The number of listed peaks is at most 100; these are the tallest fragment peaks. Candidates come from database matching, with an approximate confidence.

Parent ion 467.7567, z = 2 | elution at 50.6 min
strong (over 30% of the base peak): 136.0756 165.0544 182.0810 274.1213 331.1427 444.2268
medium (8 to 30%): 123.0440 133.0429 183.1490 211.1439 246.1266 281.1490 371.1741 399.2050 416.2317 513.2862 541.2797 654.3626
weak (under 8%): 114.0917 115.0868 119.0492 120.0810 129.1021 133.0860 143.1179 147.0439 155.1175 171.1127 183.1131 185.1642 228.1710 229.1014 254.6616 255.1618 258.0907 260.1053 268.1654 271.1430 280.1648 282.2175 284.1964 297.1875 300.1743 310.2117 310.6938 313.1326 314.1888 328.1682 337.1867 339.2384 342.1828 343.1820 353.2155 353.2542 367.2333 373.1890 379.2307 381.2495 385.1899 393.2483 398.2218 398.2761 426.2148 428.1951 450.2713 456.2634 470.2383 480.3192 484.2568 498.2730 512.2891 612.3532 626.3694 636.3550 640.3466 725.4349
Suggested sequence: C[+57.0215]LGIPLVY
Estimated probability: 0.99
Modified residues: carbamidomethylation on C1
Calculated monoisotopic mass: 933.4994 Da
Matched intensity: 70%
Bonds covered: 6 of 7
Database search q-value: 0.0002
Observed mass: 933.499 Da
Specificity: one end was not made by the enzyme
Order not shown by the fragments: C1-L2
Identified fragments: {"182.0810": "y1", "281.1490": "y2", "274.1213": "b2", "331.1427": "b3", "444.2268": "b4", "541.2797": "b5", "654.3626": "b6", "313.1326": "b3-H2O", "426.2148": "b4-H2O", "636.3550": "b6-H2O", "133.0429": "a1", "246.1266": "a2", "416.2317": "a4", "513.2862": "a5", "626.3694": "a6", "143.1179": "internal LG-CO", "171.1127": "internal LG", "183.1490": "internal IP-CO", "211.1439": "internal IP", "268.1654": "internal GIP", "284.1964": "internal LGI", "310.2117": "internal PLV", "381.2495": "internal LGIP", "136.0756": "imm Y"}

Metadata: The sample was digested using trypsin. Setup: Q Exactive HF, HCD.